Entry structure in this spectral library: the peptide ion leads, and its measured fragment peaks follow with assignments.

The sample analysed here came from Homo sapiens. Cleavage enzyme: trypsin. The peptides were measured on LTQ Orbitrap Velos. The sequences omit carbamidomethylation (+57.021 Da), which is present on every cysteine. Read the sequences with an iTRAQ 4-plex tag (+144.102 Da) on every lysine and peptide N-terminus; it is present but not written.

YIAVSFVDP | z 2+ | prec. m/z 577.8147
102.067	1	?
120.080	40	immonium F
125.071	1	?
133.086	7	?
145.107	17	?
145.116	5	?
169.097	2	internal VS-H2O
171.076	14	?
177.112	2	?
185.091	3	?
187.107	2	internal VS
195.076	4	?
196.060	31	?
207.112	10	internal SF-CO
213.087	16	y2-H2O
214.070	3	?
215.102	3	internal VD
219.149	5	internal FV-CO
231.097	38	y2
235.107	4	internal SF
247.144	2	internal FV
280.178	11	a1
308.173	58	b1
362.172	1	internal FVD
393.262	7	a2
420.274	4	?
421.256	47	b2
464.298	8	a3
490.288	2	?
491.293	2	?
492.293	100	b3
563.367	5	a4
591.361	17	b4
660.383	40	b5-H2O
678.393	7	b5
Assignment confidence: very strong

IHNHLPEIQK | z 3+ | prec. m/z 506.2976
110.071	17	immonium H
145.108	20	tag ion
163.118	9	?
199.108	10	?
227.103	20	?
228.182	5	?
230.198	7	a1
252.110	4	?
258.193	17	b1
291.215	34	y1
300.678	5	?
301.170	18	?
308.681	6	?
309.684	84	?
322.680	3	?
322.721	4	?
323.210	5	?
323.681	42	b4++
340.186	6	internal LPE
346.239	4	?
366.225	10	?
371.278	8	?
379.730	18	y5++
381.240	4	?
392.263	13	?
395.252	5	b2
401.263	7	y2-H2O
402.246	18	y2-NH3
419.272	13	y2
419.795	4	?
444.531	9	?
463.299	5	?
467.310	6	?
474.299	4	?
476.315	6	?
476.817	11	?
498.986	6	?
499.308	4	?
504.330	6	?
504.662	53	?
509.295	19	b3
522.327	17	?
522.828	26	?
532.357	30	y3
542.339	4	?
546.310	5	?
560.352	24	?
562.351	7	?
562.844	4	?
570.853	49	?
571.354	100	?
581.353	12	?
618.359	17	a4
625.372	5	?
627.398	6	?
627.895	11	?
643.389	6	y4-H2O
646.354	30	b4
661.399	13	y4
674.394	6	?
684.438	7	?
756.450	3	?
758.454	52	y5
997.597	6	?
Assignment confidence: very strong